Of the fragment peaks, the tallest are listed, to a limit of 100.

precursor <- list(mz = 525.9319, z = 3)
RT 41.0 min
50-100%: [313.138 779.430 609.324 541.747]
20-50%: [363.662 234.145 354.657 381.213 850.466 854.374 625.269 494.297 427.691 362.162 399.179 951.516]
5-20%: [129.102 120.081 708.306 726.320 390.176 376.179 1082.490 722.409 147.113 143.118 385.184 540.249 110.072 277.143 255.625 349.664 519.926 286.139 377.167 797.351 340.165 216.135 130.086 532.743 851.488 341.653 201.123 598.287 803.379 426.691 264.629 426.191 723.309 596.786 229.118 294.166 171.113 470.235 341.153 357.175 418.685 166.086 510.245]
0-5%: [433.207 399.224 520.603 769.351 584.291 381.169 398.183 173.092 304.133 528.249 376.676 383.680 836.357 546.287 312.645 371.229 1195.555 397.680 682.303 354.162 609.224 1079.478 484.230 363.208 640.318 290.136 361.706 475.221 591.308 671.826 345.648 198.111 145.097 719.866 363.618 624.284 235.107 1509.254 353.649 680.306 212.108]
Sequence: HRESN(+0.98)TAGIDIFSK (prob. 99%)
Modified residues: deamidation on N5
Precursor error: +3.2 ppm
Explained intensity: 80%
Source protein: Chloride intracellular channel protein 5 (CLIC5, Q9NZA1)
Residues: 267-280
Measured neutral mass: 1574.774 Da
Annotated peaks: 147.113 = y1 +K | 234.145 = y2 +S | 381.213 = y3 +F | 494.297 = y4 +I | 609.324 = y5 +D | 722.409 = y6 +I | 361.706 = y6++ | 779.430 = y7 +G | 850.466 = y8 +A | 951.516 = y9 +T | 719.866 = y13++ | 294.166 = b2 +HR | 212.108 = b3++ +E | 510.245 = b4 +S | 255.625 = b4++ | 625.269 = b5 +N(+0.98) | 313.138 = b5++ | 726.320 = b6 +T | 363.662 = b6++ | 797.351 = b7 +A | 399.179 = b7++ | 854.374 = b8 +G | 427.691 = b8++ | 484.230 = b9++ +I | 1082.490 = b10 +D | 541.747 = b10++ | 598.287 = b11++ +I | 671.826 = b12++ +F | 129.102 = y1-H2O | 130.086 = y1-NH3 | 216.135 = y2-H2O | 591.308 = y5-H2O | 277.143 = b2-NH3 | 304.133 = b5-H2O++ | 708.306 = b6-H2O | 354.657 = b6-H2O++ | 390.176 = b7-H2O++ | 836.357 = b8-H2O | 418.685 = b8-H2O++ | 532.743 = b10-H2O++ | 519.926 = precursor-H2O+++ | 143.118 = int GI-CO | 145.097 = int TA-CO | 171.113 = int GI | 173.092 = int TA | 201.123 = int ID-CO | 229.118 = int ID | 235.107 = int FS | 286.139 = int GID | 357.175 = int AGID | 399.224 = int GIDI | 110.072 = Imm-H | 120.081 = Imm-F

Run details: Derived from Homo sapiens. Cleaved with trypsin. Note that fragmentation was by HCD.